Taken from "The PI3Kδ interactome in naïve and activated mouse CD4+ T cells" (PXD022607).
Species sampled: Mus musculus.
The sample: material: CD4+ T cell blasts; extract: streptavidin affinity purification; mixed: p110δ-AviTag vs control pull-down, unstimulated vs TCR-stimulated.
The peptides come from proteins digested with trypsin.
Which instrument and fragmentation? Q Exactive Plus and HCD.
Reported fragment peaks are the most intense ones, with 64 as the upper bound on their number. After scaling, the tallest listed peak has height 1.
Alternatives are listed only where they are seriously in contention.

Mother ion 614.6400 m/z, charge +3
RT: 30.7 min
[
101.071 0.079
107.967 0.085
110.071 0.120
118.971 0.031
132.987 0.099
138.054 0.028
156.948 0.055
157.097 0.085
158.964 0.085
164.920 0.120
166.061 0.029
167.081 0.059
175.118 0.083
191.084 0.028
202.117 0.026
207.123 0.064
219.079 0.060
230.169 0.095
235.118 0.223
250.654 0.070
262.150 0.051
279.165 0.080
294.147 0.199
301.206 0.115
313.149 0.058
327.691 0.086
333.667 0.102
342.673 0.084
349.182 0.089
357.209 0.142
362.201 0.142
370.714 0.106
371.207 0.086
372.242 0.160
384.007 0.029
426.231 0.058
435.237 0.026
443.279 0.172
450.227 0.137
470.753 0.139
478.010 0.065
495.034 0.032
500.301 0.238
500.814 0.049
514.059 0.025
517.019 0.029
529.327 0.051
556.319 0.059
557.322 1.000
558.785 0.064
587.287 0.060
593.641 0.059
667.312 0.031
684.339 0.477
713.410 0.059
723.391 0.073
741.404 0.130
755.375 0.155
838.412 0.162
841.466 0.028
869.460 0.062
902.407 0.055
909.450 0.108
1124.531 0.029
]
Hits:
  (+229.16)-AAAGGPSQAM(+15.99)APHTSSR (prob. 0.99)
Modified residues: a TMT 6/10/11-plex tag on the N-terminus and oxidation on M10
Molecular formula: C72[13C]4H125N24[15N]O26S
Monoisotopic mass: 1840.9053 Da
Precursor error: -3.9 ppm
Share of listed intensity explained: 69%
Taxon: Mus musculus
Residues the ladder does not order: P6-S7
Peak assignments: [(101.071, "immonium Q"), (110.071, "immonium H"), (175.118, "y(1)"), (191.084, "int. AM(+15.99)-CO"), (207.123, "int. PH-CO"), (219.079, "int. AM(+15.99)"), (230.169, "tag ion"), (235.118, "int. PH"), (262.150, "y(2)"), (294.147, "y(5)++"), (301.206, "b(1)"), (313.149, "int. PSQ"), (333.667, "y(6)-H2O++"), (342.673, "y(6)++"), (349.182, "y(3)"), (372.242, "b(2)"), (443.279, "b(3)"), (450.227, "y(4)"), (500.301, "b(4)"), (529.327, "a(5)"), (557.322, "b(5)"), (587.287, "y(5)"), (667.312, "y(6)-NH3"), (684.339, "y(6)"), (713.410, "a(7)"), (723.391, "b(7)-H2O"), (741.404, "b(7)"), (755.375, "y(7)"), (838.412, "y(8)-CH4SO"), (841.466, "a(8)"), (869.460, "b(8)"), (902.407, "y(8)"), (909.450, "y(9)-CH4SO"), (1124.531, "y(11)-CH4SO")]